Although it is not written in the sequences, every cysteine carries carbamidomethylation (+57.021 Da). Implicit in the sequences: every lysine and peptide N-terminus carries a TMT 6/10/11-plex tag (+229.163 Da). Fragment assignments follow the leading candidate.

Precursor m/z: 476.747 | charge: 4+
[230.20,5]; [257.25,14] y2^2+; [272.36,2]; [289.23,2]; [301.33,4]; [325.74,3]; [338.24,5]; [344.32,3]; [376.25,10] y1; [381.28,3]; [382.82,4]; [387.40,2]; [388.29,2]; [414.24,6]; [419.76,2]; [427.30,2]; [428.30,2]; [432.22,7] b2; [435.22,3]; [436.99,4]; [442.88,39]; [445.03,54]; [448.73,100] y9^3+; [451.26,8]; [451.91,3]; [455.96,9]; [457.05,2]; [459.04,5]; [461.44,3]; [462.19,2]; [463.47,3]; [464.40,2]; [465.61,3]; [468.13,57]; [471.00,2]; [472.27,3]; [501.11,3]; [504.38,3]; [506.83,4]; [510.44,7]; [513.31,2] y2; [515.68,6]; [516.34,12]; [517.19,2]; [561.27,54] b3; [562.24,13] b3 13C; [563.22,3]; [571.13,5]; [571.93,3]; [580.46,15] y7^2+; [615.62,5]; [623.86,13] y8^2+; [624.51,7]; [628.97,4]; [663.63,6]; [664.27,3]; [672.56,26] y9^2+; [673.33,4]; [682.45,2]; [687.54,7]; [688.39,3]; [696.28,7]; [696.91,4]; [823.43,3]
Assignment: TTEPSEEHNHHK
Match confidence: 0.99
PTMs: only the fixed ones
Elemental formula: C75[13C]8H128N22[15N]2O27
Theoretical neutral mass: 1902.9590 Da
Matched intensity: 42%
Protein: Selenoprotein P (Selenop, P25236)
Residues whose order the peaks leave open: T1-T2, E6-H10

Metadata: Sample: Rattus norvegicus. Sample conditions: strain: Han Wistar (RjHan:WI); time: 12 weeks on diet; diet: CDAA and CSAA animals mixed in one TMT plex. Peptides were generated by digestion with trypsin. Recorded with CID fragmentation (instrument: Orbitrap Fusion Lumos). Expect fragment mass errors of up to 0.5 m/z.